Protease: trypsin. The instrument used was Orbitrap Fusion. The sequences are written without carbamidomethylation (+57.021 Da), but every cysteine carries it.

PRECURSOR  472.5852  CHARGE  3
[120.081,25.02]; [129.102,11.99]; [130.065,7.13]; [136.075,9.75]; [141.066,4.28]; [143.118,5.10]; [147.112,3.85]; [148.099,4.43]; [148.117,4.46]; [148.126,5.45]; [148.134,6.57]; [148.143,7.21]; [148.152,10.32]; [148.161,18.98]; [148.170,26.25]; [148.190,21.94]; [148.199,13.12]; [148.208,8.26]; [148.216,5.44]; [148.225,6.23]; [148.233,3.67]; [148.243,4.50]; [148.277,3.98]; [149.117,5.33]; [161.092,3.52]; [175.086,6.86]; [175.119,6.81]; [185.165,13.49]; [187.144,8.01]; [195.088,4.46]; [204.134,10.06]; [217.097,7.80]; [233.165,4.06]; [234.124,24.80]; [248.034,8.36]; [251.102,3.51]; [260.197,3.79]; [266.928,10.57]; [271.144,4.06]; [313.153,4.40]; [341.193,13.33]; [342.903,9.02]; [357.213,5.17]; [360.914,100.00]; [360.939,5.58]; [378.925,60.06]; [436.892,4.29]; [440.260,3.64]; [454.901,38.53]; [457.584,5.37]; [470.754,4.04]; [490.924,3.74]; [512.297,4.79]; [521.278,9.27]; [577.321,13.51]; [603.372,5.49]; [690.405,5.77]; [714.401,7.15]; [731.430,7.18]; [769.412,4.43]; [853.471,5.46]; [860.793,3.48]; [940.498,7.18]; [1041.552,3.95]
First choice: NFITSYLHVHGK [0.99]
Intensity explained: 22%; Backbone bonds with an ion: 9 of 11; Neutral mass: 1414.734 Da; Order taken from the database: N1-I3
Ions assigned: Imm-F 120.081, y1-H2O 129.102, Imm-Y 136.075, y1 147.112, y2 204.134, a2 234.124, y3 341.193, y4 440.260, y8(2+) 470.754, y9(2+) 521.278, y5 577.321, y6 690.405, y7 853.471, y8 940.498, y9 1041.552